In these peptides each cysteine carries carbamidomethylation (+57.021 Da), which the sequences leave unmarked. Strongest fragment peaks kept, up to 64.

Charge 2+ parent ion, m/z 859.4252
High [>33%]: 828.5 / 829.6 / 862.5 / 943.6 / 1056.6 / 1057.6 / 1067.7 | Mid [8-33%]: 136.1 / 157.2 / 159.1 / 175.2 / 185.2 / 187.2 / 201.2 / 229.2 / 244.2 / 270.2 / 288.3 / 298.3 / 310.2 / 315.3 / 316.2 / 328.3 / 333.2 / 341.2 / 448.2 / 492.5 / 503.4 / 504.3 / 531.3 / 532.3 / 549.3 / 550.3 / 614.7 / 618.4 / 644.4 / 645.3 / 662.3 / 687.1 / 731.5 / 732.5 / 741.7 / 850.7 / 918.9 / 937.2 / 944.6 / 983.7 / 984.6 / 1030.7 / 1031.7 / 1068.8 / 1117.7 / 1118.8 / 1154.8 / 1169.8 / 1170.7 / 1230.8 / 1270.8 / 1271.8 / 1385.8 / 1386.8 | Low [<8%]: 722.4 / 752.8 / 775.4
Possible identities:
1. NW(+31.99)DTILDPLDQSLR (prob. 90%)
Elemental formula: C74H116N20O27 | Calculated monoisotopic mass: 1716.8319 Da | Intensity explained: 57% | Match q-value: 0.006 | Residues whose order the peaks leave open: N1-W2, Q11-S12
Ions assigned:
mz,ion
828.5,y7
1056.6,y9
943.6,y8
862.5,a7
1057.6,y9 isotope
829.6,y7 isotope
531.3,b4-H2O
333.2,b2
549.3,b4
944.6,y8 isotope
1169.8,y10
850.7,precursor-H2O²⁺
644.4,b5-H2O
448.2,b3
662.3,b5
175.2,y1
1270.8,y11
618.4,y5
503.4,y4
288.3,y2
1170.7,y10 isotope
315.3,b2-H2O
1271.8,y11 isotope
1385.8,y12
270.2,y2-H2O
731.5,y6
157.2,y1-H2O
550.3,b4 isotope
775.4,b6

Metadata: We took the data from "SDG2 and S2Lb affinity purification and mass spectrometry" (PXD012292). The material is from Arabidopsis thaliana. Sample conditions: material: seedlings; time: 10 days old. Digestion protease: trypsin. The instrument used was Orbitrap Fusion. Fragment masses are of low resolution, good to about 0.5 m/z.